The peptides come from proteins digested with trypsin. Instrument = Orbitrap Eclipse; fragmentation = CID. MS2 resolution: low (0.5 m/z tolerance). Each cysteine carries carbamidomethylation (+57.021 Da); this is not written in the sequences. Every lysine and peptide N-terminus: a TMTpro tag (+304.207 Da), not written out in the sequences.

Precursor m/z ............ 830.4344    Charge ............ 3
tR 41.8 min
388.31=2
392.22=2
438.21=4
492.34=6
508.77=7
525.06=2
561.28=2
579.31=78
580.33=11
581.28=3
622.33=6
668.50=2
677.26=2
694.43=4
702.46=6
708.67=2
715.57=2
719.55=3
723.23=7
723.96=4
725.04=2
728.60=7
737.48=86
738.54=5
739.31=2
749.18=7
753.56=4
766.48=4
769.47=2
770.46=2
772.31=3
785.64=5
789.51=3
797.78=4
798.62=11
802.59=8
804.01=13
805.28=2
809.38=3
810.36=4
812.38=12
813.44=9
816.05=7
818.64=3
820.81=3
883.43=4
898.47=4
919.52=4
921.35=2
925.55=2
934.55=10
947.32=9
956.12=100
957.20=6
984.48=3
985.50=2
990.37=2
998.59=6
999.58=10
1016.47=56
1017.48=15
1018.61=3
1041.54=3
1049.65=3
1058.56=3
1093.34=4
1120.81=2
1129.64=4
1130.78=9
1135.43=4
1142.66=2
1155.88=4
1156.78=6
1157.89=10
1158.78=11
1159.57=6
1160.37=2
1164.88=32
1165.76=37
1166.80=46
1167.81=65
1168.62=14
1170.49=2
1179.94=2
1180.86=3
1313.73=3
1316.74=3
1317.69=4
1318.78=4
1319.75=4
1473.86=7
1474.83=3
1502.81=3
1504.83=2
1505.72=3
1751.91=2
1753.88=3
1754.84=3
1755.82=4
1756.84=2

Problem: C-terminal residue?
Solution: Arginine, R.

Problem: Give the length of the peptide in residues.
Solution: Length: 17 residues.

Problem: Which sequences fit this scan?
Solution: STEFNTGKPPQDSPYGR
Probability: 0.99
Other possibilities: none in contention

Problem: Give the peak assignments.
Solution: {"y4": 492.34, "y5 +S": 579.31, "y6 +D": 694.43, "y8 +PQ": 919.52, "y9 +P": 1016.47, "y9 2+": 508.77, "y11 +GK": 1505.72, "y11 2+": 753.56, "y12 2+ +T": 804.01, "y14 2+ +FN": 934.55, "y16 2+ +TE": 1049.65, "b1 +S": 392.22, "b3 +TE": 622.33, "b4 +F": 769.47, "b5 +N": 883.43, "b6 +T": 984.48, "b7 +G": 1041.54, "b8 +K": 1473.86, "b8 2+": 737.48, "b11 2+ +PPQ": 898.47, "b12 2+ +D": 956.12, "b15 2+ +SPY": 1129.64, "b16 2+ +G": 1157.89, "y5-H2O": 561.28, "b12-H2O 2+": 947.32, "y5 isotope": 580.33, "b6 isotope": 985.50, "y9 isotope": 1017.48, "b8 isotope": 1474.83}